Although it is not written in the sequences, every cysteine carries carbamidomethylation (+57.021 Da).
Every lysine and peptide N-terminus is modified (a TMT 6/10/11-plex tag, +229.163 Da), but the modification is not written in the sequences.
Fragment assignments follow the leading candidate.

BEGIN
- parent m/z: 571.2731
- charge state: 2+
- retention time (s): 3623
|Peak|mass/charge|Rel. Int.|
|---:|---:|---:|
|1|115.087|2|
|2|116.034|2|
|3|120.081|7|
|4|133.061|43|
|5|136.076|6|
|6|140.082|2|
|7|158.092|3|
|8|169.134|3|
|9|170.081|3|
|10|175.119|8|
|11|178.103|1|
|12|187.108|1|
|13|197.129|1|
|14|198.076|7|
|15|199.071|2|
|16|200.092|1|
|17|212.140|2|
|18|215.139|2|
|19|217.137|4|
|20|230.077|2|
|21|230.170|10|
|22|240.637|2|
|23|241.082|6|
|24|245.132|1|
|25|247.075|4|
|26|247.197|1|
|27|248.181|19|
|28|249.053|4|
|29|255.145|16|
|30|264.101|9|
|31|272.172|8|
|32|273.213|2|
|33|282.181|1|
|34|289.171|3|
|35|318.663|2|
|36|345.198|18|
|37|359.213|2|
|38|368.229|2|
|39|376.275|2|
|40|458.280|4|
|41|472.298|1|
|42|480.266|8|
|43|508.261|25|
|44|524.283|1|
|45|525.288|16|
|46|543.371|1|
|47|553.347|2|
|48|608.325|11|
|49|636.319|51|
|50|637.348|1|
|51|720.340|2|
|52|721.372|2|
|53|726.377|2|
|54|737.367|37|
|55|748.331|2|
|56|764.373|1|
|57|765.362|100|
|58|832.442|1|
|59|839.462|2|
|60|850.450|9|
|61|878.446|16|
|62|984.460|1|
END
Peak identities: y1 = 133.061 | y2 = 264.101 | b1 = 345.198 | b2 = 508.261 | b3 = 636.319 | b4 = 765.362 | b5 = 878.446 | y1-NH3 = 116.034 | y2-NH3 = 247.075 | b4-NH3 = 748.331 | a2 = 480.266 | a3 = 608.325 | a4 = 737.367 | a5 = 850.450 | int. LM-CO = 217.137 | int. LM = 245.132 | imm Y = 136.076 | tag ion = 230.170
Peptide candidates:
#1 DYQELMN (prob. 98%)
PTMs: only the fixed ones
Formula: C46[13C]4H77N10[15N]O17S
Monoisotopic mass: 1140.5324 Da
Mass error: -0.7 ppm
Explained intensity: 70%
Bonds covered: 6 of 6
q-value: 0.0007
Cleavage: one end was not made by the enzyme

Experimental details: The sample was sourced from Homo sapiens. Conditions of this sample: strain: HEK293; material: cell lysate; treatment: anti-myc co-immunoprecipitation (PMP22 bait); extract: anti-myc immunoprecipitate; method: TMT 6-plex, MudPIT LC-MS/MS. Proteins were proteolysed with trypsin. Which fragmentation method? HCD.